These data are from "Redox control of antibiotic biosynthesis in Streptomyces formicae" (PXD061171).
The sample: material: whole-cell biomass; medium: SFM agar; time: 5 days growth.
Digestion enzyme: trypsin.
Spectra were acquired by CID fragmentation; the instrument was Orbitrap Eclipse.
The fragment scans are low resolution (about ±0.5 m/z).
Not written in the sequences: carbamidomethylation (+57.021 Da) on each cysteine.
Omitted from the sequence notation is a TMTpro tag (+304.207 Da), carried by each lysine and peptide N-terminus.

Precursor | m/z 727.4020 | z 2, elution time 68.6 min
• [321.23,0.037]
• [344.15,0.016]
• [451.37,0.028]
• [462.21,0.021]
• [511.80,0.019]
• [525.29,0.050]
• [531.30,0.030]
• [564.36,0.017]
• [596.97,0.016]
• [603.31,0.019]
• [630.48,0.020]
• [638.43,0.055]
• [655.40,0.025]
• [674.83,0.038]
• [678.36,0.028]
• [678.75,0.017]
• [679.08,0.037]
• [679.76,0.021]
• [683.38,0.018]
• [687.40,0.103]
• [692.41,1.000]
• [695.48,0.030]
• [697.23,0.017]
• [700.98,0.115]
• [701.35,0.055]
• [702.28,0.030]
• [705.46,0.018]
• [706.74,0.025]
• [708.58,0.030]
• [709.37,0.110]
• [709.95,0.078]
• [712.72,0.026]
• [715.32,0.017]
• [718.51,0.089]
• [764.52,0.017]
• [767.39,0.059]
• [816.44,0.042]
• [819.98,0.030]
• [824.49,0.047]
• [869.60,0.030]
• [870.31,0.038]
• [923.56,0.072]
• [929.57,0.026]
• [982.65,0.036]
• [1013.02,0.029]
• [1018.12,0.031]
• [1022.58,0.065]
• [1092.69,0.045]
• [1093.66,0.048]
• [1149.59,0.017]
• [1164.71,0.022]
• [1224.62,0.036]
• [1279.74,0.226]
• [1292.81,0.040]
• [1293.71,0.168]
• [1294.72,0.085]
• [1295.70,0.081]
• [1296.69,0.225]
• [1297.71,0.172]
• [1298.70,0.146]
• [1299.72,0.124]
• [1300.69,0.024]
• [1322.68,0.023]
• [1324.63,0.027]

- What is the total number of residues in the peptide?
  Length: 11 residues.

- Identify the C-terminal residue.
  R, arginine.

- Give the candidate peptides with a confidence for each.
  GYLEGVVAADR (confident)

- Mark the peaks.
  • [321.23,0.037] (unassigned)
• [344.15,0.016] (unassigned)
• [451.37,0.028] (unassigned)
• [462.21,0.021] (unassigned)
• [511.80,0.019] (unassigned)
• [525.29,0.050] (b2)
• [531.30,0.030] (y5)
• [564.36,0.017] (unassigned)
• [596.97,0.016] (unassigned)
• [603.31,0.019] (unassigned)
• [630.48,0.020] (y6)
• [638.43,0.055] (b3)
• [655.40,0.025] (unassigned)
• [674.83,0.038] (unassigned)
• [678.36,0.028] (unassigned)
• [678.75,0.017] (unassigned)
• [679.08,0.037] (unassigned)
• [679.76,0.021] (unassigned)
• [683.38,0.018] (unassigned)
• [687.40,0.103] (y7)
• [692.41,1.000] (unassigned)
• [695.48,0.030] (unassigned)
• [697.23,0.017] (unassigned)
• [700.98,0.115] (unassigned)
• [701.35,0.055] (unassigned)
• [702.28,0.030] (unassigned)
• [705.46,0.018] (unassigned)
• [706.74,0.025] (unassigned)
• [708.58,0.030] (unassigned)
• [709.37,0.110] (unassigned)
• [709.95,0.078] (unassigned)
• [712.72,0.026] (unassigned)
• [715.32,0.017] (unassigned)
• [718.51,0.089] (precursor-H2O(2+))
• [764.52,0.017] (unassigned)
• [767.39,0.059] (b4)
• [816.44,0.042] (y8)
• [819.98,0.030] (unassigned)
• [824.49,0.047] (b5)
• [869.60,0.030] (unassigned)
• [870.31,0.038] (unassigned)
• [923.56,0.072] (b6)
• [929.57,0.026] (y9)
• [982.65,0.036] (unassigned)
• [1013.02,0.029] (unassigned)
• [1018.12,0.031] (unassigned)
• [1022.58,0.065] (b7)
• [1092.69,0.045] (y10)
• [1093.66,0.048] (b8)
• [1149.59,0.017] (unassigned)
• [1164.71,0.022] (b9)
• [1224.62,0.036] (unassigned)
• [1279.74,0.226] (b10)
• [1292.81,0.040] (unassigned)
• [1293.71,0.168] (unassigned)
• [1294.72,0.085] (unassigned)
• [1295.70,0.081] (unassigned)
• [1296.69,0.225] (unassigned)
• [1297.71,0.172] (unassigned)
• [1298.70,0.146] (unassigned)
• [1299.72,0.124] (unassigned)
• [1300.69,0.024] (unassigned)
• [1322.68,0.023] (unassigned)
• [1324.63,0.027] (unassigned)

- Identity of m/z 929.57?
  The peak at m/z 929.57 is y9: the last 9 residues (LEGVVAADR), charge 1+.

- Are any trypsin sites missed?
  Missed sites: 0.

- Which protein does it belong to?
  M48 family metallopeptidase (J4032_06375, A0ABY3WL26), residues 178 to 188 (other genes whose proteins hold it: 1).